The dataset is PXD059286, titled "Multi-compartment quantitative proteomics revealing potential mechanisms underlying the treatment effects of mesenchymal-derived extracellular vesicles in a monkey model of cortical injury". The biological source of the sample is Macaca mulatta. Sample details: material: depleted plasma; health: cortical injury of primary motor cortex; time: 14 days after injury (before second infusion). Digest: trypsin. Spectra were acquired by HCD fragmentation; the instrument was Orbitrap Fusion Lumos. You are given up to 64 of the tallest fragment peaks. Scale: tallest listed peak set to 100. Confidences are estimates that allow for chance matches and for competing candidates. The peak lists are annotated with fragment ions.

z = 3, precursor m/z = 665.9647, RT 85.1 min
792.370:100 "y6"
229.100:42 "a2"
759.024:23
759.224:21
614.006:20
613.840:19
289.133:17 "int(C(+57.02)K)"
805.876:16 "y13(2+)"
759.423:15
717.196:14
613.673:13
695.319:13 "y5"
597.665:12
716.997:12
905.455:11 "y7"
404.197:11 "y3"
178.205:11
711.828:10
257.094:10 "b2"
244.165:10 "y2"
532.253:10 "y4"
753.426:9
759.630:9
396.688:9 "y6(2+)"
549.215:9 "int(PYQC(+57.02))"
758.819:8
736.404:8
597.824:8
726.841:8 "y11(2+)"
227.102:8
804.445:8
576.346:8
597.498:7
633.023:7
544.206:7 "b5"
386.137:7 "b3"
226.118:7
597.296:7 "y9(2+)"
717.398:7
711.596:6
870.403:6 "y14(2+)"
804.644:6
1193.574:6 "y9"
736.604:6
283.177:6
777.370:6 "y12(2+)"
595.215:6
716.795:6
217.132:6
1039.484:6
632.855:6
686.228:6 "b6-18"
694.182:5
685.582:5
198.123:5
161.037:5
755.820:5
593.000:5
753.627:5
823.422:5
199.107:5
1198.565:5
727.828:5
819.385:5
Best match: C(+39.99)IEGTC(+57.02)VC(+57.02)KLPYQC(+57.02)PK (likely)
Observed mass: 1994.872 Da